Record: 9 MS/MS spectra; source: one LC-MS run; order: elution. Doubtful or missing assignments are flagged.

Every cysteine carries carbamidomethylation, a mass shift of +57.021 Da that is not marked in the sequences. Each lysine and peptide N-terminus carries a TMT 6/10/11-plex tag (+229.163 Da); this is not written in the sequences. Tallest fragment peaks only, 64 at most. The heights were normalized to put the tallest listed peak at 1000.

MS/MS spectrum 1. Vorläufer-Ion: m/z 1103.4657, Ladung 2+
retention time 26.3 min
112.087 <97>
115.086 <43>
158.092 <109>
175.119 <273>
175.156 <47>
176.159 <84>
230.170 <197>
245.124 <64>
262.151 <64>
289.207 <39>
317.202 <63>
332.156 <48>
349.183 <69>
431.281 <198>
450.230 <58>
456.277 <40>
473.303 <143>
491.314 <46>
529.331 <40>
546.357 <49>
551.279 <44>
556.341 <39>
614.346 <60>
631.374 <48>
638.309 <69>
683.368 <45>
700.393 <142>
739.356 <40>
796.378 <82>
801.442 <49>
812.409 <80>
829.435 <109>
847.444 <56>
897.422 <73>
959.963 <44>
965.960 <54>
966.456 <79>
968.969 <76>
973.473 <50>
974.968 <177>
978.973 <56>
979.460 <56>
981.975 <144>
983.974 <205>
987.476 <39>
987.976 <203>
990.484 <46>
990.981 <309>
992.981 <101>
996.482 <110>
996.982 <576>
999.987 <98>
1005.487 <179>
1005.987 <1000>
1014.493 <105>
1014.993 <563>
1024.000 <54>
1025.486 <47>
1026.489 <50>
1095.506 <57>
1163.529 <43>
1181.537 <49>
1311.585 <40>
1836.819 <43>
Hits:
- SRTGS[Phospho]ESS[Phospho]QTGTSTTSSR - 45%
- SRTGS[Phospho]ES[Phospho]SQTGTSTTSSR - 30%
- SRTGSES[Phospho]S[Phospho]QTGTSTTSSR - 15%
Too few site-determining ions to place the modification firmly.
Fragment annotation for the leading candidate:
175.119 → y1
262.151 → y2
349.183 → y3
450.230 → y4
551.279 → y5
638.309 → y6
739.356 → y7
796.378 → y8
897.422 → y9
1025.486 → y10
317.202 → b1
473.303 → b2
631.374 → b4
158.092 → y1-NH3
245.124 → y2-NH3
332.156 → y3-NH3
1181.537 → y12-H3PO4
456.277 → b2-NH3
556.341 → b3-H2O
614.346 → b4-NH3
700.393 → b5-H3PO4
829.435 → b6-H3PO4
289.207 → a1
546.357 → a3
112.087 → Imm-R-NH3
230.170 → whole tag
1026.489 → y10 isotope

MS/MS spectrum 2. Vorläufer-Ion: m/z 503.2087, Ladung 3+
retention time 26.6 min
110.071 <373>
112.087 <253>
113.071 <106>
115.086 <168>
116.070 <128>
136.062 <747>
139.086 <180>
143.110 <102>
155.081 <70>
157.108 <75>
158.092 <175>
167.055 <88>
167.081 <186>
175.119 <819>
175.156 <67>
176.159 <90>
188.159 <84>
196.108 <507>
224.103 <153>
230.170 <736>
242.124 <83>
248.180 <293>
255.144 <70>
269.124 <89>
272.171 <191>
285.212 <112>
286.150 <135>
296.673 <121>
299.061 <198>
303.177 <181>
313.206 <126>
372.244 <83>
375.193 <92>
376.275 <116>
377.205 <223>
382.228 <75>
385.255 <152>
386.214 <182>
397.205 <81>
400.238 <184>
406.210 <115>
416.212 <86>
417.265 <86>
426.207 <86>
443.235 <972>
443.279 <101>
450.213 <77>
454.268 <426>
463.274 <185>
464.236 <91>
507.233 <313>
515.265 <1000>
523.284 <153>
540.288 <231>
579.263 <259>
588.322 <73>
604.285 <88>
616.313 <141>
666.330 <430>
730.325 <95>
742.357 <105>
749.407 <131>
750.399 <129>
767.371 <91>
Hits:
- M[Oxidation]SDTGS[Phospho]PGM[Oxidation]QR - 85%
- M[Oxidation]SDT[Phospho]GSPGM[Oxidation]QR - 10%
Too few site-determining ions to place the modification firmly.
Calculated monoisotopic mass: 1506.6047 Da
Share of listed intensity explained: 47%
Fragment annotation for the leading candidate:
175.119 → y1
303.177 → y2
450.213 → y3
507.233 → y4
604.285 → y5
377.205 → b1
464.236 → b2
579.263 → b3
157.108 → y1-H2O
158.092 → y1-NH3
286.150 → y2-NH3
386.214 → y3-CH4SO
443.235 → y4-CH4SO
540.288 → y5-CH4SO
730.325 → y7-H3PO4
400.238 → b2-CH4SO
515.265 → b3-CH4SO
616.313 → b4-CH4SO
112.087 → Imm-R-NH3
230.170 → whole tag

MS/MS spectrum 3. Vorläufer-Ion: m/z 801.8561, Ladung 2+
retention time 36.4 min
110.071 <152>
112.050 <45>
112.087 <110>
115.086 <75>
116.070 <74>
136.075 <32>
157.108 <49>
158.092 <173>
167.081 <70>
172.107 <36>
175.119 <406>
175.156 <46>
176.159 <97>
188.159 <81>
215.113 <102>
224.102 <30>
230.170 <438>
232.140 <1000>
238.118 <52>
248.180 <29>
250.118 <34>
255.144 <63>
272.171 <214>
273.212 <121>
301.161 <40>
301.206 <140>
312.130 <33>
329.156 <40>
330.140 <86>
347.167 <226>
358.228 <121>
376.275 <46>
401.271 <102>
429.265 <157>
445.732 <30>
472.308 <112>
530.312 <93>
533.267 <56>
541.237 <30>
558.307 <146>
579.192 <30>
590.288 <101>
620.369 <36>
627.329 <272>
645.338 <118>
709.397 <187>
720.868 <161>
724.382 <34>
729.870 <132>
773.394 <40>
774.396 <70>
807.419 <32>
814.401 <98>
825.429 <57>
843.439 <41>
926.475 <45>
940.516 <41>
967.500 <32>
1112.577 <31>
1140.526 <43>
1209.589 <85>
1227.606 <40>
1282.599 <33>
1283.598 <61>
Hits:
- AGAESPT[Phospho]M[Oxidation]SVDGR - 55%
- AGAES[Phospho]PTM[Oxidation]SVDGR - 25%
- AGAESPTM[Oxidation]S[Phospho]VDGR - 15%
Too few site-determining ions to place the modification firmly.
Fragment annotation for the leading candidate:
175.119 → y1
232.140 → y2
347.167 → y3
533.267 → y5
301.206 → b1
358.228 → b2
429.265 → b3
558.307 → b4
645.338 → b5
157.108 → y1-H2O
158.092 → y1-NH3
215.113 → y2-NH3
329.156 → y3-H2O
330.140 → y3-NH3
627.329 → b5-H2O
724.382 → b6-H2O
825.429 → b7-H3PO4
273.212 → a1
401.271 → a3
530.312 → a4
112.087 → Imm-R-NH3
230.170 → whole tag

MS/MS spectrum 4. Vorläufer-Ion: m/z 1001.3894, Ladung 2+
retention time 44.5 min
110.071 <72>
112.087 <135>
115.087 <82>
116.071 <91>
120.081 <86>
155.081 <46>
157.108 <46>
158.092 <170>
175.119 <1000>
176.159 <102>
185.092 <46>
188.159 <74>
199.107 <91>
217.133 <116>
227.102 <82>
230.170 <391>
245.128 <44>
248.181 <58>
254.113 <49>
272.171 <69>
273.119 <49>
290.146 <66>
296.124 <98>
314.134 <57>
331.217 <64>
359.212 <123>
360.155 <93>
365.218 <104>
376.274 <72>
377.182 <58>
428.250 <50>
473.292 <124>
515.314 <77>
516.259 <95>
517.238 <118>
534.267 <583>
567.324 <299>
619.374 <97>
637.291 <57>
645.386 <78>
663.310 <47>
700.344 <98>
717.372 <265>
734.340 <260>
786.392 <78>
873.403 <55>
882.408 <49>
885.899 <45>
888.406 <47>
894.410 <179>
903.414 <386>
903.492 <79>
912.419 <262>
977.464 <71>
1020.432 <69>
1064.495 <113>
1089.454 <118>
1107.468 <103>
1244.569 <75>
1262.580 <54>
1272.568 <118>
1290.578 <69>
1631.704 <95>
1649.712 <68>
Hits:
- ERSDS[Phospho]GGSSS[Phospho]EPFDR - 50%
- ERSDS[Phospho]GGS[Phospho]SSEPFDR - 20%
- ERSDS[Phospho]GGSS[Phospho]SEPFDR - 20%
Too few site-determining ions to place the modification firmly.
Fragment annotation for the leading candidate:
175.119 → y1
290.146 → y2
534.267 → y4
663.310 → y5
359.212 → b1
515.314 → b2
717.372 → b4
157.108 → y1-H2O
158.092 → y1-NH3
273.119 → y2-NH3
516.259 → y4-H2O
517.238 → y4-NH3
1020.432 → y10-H3PO4
700.344 → b4-NH3
786.392 → b5-H3PO4
331.217 → a1
360.155 → PFD internal
112.087 → Imm-R-NH3
120.081 → Imm-F
230.170 → whole tag

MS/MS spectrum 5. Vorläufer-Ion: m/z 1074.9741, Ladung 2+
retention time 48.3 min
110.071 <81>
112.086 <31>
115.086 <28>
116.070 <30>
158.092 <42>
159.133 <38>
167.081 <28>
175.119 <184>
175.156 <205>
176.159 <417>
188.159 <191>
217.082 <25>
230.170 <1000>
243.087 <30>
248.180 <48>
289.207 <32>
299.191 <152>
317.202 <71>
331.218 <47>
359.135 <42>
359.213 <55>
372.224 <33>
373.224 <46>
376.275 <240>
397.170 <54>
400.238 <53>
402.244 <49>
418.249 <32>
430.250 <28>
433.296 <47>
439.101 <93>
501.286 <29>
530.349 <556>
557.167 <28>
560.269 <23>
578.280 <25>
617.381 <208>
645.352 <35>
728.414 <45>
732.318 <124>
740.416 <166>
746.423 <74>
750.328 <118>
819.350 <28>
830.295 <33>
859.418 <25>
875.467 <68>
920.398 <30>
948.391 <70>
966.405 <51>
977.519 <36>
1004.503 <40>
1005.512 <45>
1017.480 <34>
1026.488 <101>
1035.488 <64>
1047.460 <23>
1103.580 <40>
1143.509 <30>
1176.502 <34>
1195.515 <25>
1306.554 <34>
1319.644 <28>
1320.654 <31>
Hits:
- STCGDS[Phospho]EVEEESPGK - 55%
- S[Phospho]TCGDSEVEEESPGK - 40%
- ST[Phospho]CGDSEVEEESPGK - 5%
Too few site-determining ions to place the modification firmly.
Fragment annotation for the leading candidate:
376.275 → y1
433.296 → y2
530.349 → y3
617.381 → y4
746.423 → y5
875.467 → y6
1004.503 → y7
1103.580 → y8
317.202 → b1
418.249 → b2
578.280 → b3
750.328 → b5
728.414 → y5-H2O
400.238 → b2-H2O
560.269 → b3-H2O
732.318 → b5-H2O
819.350 → b6-H3PO4
948.391 → b7-H3PO4
1047.460 → b8-H3PO4
1176.502 → b9-H3PO4
289.207 → a1
230.170 → whole tag
1005.512 → y7 isotope

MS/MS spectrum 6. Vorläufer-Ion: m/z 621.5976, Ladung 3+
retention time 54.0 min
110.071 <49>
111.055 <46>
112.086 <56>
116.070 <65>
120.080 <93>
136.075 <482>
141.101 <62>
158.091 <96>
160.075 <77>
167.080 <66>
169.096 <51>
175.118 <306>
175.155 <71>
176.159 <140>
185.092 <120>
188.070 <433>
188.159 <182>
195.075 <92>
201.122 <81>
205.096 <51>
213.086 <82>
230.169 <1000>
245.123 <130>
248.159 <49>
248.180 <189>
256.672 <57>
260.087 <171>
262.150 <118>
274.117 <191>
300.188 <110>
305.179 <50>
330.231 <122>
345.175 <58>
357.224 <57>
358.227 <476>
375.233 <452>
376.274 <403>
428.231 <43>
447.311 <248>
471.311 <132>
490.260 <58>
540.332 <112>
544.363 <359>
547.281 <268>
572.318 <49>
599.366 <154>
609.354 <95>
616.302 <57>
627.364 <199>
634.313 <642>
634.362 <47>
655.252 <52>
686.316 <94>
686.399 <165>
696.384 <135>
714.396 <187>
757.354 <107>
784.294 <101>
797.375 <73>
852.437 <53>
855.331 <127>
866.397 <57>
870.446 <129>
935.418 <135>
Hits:
- QLS[Phospho]SSSS[Phospho]YSGDISR - 50%
- QLS[Phospho]SSS[Phospho]SYSGDISR - 15%
- QLSS[Phospho]SSS[Phospho]YSGDISR - 15%
- QLSSSS[Phospho]S[Phospho]YSGDISR - 5%
Too few site-determining ions to place the modification firmly.
Fragment annotation for the leading candidate:
175.118 → y1
262.150 → y2
375.233 → y3
490.260 → y4
547.281 → y5
634.313 → y6
797.375 → y7
358.227 → b1
471.311 → b2
158.091 → y1-NH3
245.123 → y2-NH3
357.224 → y3-H2O
616.302 → y6-H2O
866.397 → y8-H3PO4
540.332 → b3-H3PO4
627.364 → b4-H3PO4
714.396 → b5-H3PO4
330.231 → a1
260.087 → SGD internal
112.086 → Imm-R-NH3
136.075 → Imm-Y
230.169 → whole tag

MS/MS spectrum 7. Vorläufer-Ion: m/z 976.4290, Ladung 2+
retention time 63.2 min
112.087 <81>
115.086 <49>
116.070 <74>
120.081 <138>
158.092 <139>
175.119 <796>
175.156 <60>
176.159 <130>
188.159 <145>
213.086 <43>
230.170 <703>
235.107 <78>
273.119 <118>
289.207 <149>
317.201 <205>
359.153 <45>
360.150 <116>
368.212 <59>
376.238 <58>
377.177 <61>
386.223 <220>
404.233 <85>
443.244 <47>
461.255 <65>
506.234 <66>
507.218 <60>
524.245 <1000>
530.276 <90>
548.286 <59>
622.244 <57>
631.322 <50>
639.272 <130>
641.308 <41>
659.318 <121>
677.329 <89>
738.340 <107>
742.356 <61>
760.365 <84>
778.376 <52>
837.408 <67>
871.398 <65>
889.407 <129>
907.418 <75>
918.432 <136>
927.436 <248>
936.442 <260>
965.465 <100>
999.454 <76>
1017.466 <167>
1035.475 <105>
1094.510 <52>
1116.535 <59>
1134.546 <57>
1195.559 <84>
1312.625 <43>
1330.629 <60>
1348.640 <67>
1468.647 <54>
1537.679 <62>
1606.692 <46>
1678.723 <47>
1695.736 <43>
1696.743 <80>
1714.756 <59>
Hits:
- SSGSET[Phospho]EQVVDFSDR - 95%
- SSGS[Phospho]ETEQVVDFSDR - 5%
Too few site-determining ions to place the modification firmly.
Calculated monoisotopic mass: 1950.8411 Da
Share of listed intensity explained: 74%
Fragment annotation for the leading candidate:
175.119 → y1
377.177 → y3
524.245 → y4
639.272 → y5
738.340 → y6
837.408 → y7
965.465 → y8
1094.510 → y9
317.201 → b1
404.233 → b2
461.255 → b3
548.286 → b4
677.329 → b5
158.092 → y1-NH3
273.119 → y2-NH3
360.150 → y3-NH3
506.234 → y4-H2O
507.218 → y4-NH3
622.244 → y5-NH3
1537.679 → y14-H3PO4
386.223 → b2-H2O
443.244 → b3-H2O
530.276 → b4-H2O
659.318 → b5-H2O
760.365 → b6-H3PO4
889.407 → b7-H3PO4
1017.466 → b8-H3PO4
1116.535 → b9-H3PO4
1330.629 → b11-H3PO4
289.207 → a1
376.238 → a2
927.436 → precursor-H3PO4++
235.107 → FS internal
112.087 → Imm-R-NH3
120.081 → Imm-F
230.170 → whole tag

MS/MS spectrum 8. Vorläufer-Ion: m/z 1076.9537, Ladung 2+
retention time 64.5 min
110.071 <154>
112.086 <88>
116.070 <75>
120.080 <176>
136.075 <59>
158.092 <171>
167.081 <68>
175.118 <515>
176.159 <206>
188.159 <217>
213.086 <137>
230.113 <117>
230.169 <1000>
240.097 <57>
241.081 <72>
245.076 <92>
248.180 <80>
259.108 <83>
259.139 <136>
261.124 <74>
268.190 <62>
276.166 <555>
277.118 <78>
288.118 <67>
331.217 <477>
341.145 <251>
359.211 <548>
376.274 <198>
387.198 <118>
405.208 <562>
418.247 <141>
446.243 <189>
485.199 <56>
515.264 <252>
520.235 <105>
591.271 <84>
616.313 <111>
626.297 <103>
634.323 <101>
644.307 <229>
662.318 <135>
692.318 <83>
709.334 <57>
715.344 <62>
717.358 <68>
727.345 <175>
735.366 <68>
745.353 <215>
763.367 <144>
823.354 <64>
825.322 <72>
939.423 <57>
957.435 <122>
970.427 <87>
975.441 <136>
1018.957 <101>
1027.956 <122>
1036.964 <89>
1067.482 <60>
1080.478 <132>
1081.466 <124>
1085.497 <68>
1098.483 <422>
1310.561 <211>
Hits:
- ESSET[Phospho]PDQFMTADETR - 95%
Calculated monoisotopic mass: 2151.8871 Da
Share of listed intensity explained: 73%
Fragment annotation:
175.118 → y1
276.166 → y2
405.208 → y3
520.235 → y4
591.271 → y5
692.318 → y6
823.354 → y7
970.427 → y8
1098.483 → y9
1310.561 → y11
359.211 → b1
446.243 → b2
662.318 → b4
158.092 → y1-NH3
259.139 → y2-NH3
387.198 → y3-H2O
1080.478 → y9-H2O
1081.466 → y9-NH3
515.264 → b3-H2O
644.307 → b4-H2O
745.353 → b5-H3PO4
825.322 → b5-H2O
957.435 → b7-H3PO4
1085.497 → b8-H3PO4
331.217 → a1
418.247 → a2
634.323 → a4
1027.956 → precursor-H3PO4++
213.086 → PD internal
245.076 → DE internal
288.118 → TAD internal
341.145 → PDQ internal
112.086 → Imm-R-NH3
120.080 → Imm-F
230.169 → whole tag

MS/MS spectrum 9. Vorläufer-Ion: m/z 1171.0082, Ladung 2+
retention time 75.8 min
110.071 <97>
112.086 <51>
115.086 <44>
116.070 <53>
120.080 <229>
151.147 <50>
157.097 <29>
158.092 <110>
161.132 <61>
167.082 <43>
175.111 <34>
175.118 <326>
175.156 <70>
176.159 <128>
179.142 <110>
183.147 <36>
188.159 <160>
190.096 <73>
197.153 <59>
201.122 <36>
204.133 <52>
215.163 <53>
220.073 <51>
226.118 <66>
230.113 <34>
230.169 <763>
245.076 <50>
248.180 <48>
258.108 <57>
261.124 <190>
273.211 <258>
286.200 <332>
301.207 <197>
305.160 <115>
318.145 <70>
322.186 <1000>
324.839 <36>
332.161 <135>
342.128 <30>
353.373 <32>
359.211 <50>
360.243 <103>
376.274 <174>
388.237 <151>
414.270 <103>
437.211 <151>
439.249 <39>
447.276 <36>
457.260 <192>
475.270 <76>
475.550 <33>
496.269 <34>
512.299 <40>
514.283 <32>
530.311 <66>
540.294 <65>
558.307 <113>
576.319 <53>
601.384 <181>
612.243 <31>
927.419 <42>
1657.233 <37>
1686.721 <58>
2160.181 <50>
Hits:
- ASSTPSS[Phospho]ETQEEFVDDFR - 35%
- ASSTPS[Phospho]SETQEEFVDDFR - 30%
- ASSTPSSET[Phospho]QEEFVDDFR - 20%
Too few site-determining ions to place the modification firmly.
Fragment annotation for the leading candidate:
175.118 → y1
322.186 → y2
437.211 → y3
301.207 → b1
388.237 → b2
475.270 → b3
576.319 → b4
158.092 → y1-NH3
305.160 → y2-NH3
457.260 → b3-H2O
558.307 → b4-H2O
273.211 → a1
360.243 → a2
447.276 → a3
230.113 → TQ internal
258.108 → QE internal
112.086 → Imm-R-NH3
120.080 → Imm-F
230.169 → whole tag

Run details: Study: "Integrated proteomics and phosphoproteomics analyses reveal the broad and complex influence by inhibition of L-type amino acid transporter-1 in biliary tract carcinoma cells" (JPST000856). The analysed material came from Homo sapiens. Digested with trypsin. Note that the instrument was Q Exactive.